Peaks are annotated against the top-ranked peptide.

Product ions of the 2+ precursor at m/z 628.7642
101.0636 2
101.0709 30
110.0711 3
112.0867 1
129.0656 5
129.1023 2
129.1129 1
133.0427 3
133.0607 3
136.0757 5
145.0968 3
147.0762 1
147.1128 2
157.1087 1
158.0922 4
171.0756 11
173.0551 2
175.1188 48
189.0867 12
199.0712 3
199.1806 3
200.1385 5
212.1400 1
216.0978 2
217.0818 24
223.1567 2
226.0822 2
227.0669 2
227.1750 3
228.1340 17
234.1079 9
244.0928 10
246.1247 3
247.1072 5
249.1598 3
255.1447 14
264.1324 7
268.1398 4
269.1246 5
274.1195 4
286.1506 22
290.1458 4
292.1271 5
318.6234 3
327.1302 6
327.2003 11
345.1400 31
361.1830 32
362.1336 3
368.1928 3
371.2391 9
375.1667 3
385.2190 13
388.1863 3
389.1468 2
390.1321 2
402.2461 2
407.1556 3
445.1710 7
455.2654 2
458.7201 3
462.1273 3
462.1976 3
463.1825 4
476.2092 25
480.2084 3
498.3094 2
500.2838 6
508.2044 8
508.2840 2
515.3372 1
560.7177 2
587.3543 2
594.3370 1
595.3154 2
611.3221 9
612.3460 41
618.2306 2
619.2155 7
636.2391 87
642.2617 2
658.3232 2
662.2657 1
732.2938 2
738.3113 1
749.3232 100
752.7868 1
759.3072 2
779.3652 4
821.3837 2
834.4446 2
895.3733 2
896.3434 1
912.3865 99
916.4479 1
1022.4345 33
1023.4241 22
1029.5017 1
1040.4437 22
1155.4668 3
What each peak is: y_6 at 749.3232, y_7 at 912.3865, y_5 at 636.2391, y_1 at 175.1188, y_8-H2O at 1022.4345, y_3 at 361.1830, b_3 at 345.1400, imm. Q at 101.0709, y_4 at 476.2092, b_2 at 217.0818, y_8-NH3 at 1023.4241, y_8 at 1040.4437, a_2 at 189.0867, DQ internal at 244.0928, b_4 at 508.2044, QY-CO internal at 264.1324, y_5-NH3 at 619.2155, b_3-H2O at 327.1302, QY internal at 292.1271, imm. Y at 136.0757, y_2 at 290.1458, LC[Carbamidomethyl] internal at 274.1195, y_1-NH3 at 158.0922, a_4 at 480.2084, y_9 at 1155.4668, imm. C(cam) at 133.0427, C[Carbamidomethyl]DAD internal at 462.1273, DQY internal at 407.1556, y_5++ at 318.6234, y_6++ at 375.1667, b_2-H2O at 199.0712, LC[Carbamidomethyl]-CO internal at 246.1247, y_6-NH3 at 732.2938, LC[Carbamidomethyl]D internal at 389.1468, DQ-CO internal at 216.0978, y_5-H2O at 618.2306, y_1-H2O at 157.1087, imm. R-NH3 at 112.0867, imm. R at 129.1129, b_7 at 896.3434
Top candidate: TDQYLC[Carbamidomethyl]DADR
Conf.: 99%
Not ruled out: none found
Formula: C50H77N15O21S | Precursor mass error: -0.1 ppm | Explained intensity: 70% | Cleavages seen: 9 of 9 | Order not fixed by the main ion series: none

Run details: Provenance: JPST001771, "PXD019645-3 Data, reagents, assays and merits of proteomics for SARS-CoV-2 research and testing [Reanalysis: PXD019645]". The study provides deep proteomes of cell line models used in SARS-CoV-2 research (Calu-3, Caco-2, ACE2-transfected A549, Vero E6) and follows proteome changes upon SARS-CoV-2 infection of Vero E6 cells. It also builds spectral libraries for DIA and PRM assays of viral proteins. Cleavage enzyme: trypsin. Recorded on Orbitrap Fusion Lumos.